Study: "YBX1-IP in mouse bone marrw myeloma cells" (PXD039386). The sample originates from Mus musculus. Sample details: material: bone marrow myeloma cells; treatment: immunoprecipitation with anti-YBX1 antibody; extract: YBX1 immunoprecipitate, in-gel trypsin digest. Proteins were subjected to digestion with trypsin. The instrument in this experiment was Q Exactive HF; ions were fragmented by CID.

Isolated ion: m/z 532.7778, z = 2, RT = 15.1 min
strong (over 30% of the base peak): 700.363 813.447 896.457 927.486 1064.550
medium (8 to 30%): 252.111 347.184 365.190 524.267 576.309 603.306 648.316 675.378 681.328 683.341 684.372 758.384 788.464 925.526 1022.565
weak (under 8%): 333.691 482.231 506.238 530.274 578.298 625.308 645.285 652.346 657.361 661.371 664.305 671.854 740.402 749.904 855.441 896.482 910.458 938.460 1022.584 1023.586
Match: HNIPGELER, very strong, 99%
Modifications: none; Mass error: -0.0 ppm; Matched intensity: 57%; Backbone bonds with an ion: 5 of 8; Protein's organism: Mus musculus; Observed mass: 1063.541 Da; Peptide ends: one end was not made by the enzyme; Order not shown by the fragments: G5-E6, L7-R9
Peak identities: b2 = 252.11, b3-H2O = 347.18, b3 = 365.19, prec-NH3²⁺ = 524.27, y5 = 603.31, b6 = 648.32, y6-NH3 = 683.34, y6 = 700.36, y7 = 813.45, y8-NH3 = 910.46, y8 = 927.49, prec = 1064.55